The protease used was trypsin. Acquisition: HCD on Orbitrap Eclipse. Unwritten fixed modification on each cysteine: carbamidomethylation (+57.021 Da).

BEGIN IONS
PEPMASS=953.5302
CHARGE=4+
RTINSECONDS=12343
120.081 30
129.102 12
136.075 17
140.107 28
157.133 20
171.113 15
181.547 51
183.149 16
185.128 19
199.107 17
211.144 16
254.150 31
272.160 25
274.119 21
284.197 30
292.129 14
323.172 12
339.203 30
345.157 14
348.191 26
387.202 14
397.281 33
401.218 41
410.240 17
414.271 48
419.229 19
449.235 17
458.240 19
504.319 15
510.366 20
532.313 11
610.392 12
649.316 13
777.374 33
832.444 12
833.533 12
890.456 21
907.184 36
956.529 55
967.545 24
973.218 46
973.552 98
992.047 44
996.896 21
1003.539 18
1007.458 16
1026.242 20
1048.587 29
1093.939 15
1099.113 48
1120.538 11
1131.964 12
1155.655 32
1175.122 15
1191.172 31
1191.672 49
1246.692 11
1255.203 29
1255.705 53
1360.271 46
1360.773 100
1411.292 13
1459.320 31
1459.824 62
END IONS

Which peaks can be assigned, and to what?
120.081 imm(F); 129.102 y1-H2O; 157.133 a2; 171.113 int LG; 183.149 int PI-CO; 185.128 b2; 199.107 int PT; 211.144 int PI; 254.150 b3-H2O; 272.160 b3; 274.119 int GFS-H2O; 284.197 int ILG; 292.129 int GFS; 339.203 int PIQ; 348.191 y4; 401.218 b4-H2O; 410.240 int PIQA; 419.229 b4; 449.235 y5; 504.319 a5; 532.313 b5; 649.316 y7; 777.374 y9; 890.456 y10; 907.184 y27(3+); 956.529 y19(2+); 973.218 y29(3+); 973.552 y29(3+)+i; 992.047 y20(2+); 996.896 y30(3+); 1003.539 y11; 1048.587 y21(2+); 1093.939 y33(3+); 1099.113 y22(2+); 1155.655 y23(2+); 1191.172 y24(2+); 1191.672 y24(2+)+i; 1246.692 y25-NH3(2+); 1255.203 y25(2+); 1255.705 y25(2+)+i; 1360.271 y27(2+); 1360.773 y27(2+)+i; 1459.320 y29(2+); 1459.824 y29(2+)+i

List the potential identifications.
ALSFLGFSAPTPIQALTLAPAIRDKLDILGAAETGSGK, 0.99

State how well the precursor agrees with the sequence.
By calculation the m/z is 953.5306, which means an error of -0.4 ppm.

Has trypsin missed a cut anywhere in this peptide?
Missed cleavage count: 2; located after R23 and K25.

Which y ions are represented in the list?
y4, y5, y7, y9, y10, y11, y19, y20, y21, y22, y23, y24, y25, y27, y29, y30 and y33.

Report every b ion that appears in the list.
b2, b3, b4 and b5.